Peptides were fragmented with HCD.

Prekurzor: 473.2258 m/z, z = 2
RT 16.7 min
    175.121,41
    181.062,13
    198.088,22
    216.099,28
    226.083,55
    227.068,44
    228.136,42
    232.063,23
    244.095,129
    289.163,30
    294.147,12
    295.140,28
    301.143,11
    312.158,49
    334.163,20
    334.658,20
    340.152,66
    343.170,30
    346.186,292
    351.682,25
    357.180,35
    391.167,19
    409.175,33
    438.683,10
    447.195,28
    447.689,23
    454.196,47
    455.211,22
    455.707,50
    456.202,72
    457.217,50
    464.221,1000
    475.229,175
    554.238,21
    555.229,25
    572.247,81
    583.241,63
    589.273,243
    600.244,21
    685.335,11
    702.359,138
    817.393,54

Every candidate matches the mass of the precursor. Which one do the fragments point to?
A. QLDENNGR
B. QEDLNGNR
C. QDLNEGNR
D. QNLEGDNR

Candidate C: QDLNEGNR.

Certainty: 0.99
Ion assignments: {"175.12": "y(1)", "216.10": "a(2)", "226.08": "b(2)-H2O", "227.07": "b(2)-NH3", "228.14": "internal LN", "244.10": "b(2)", "289.16": "y(2)", "295.14": "y(5)(2+)", "340.15": "b(3)-NH3", "343.17": "y(6)-NH3(2+)", "346.19": "y(3)", "351.68": "y(6)(2+)", "357.18": "b(3)", "454.20": "b(4)-NH3", "457.22": "y(4)-H2O", "464.22": "prec-H2O(2+)", "475.23": "y(4)", "572.25": "y(5)-NH3", "583.24": "b(5)-NH3", "589.27": "y(5)", "685.34": "y(6)-NH3", "702.36": "y(6)", "817.39": "y(7)"}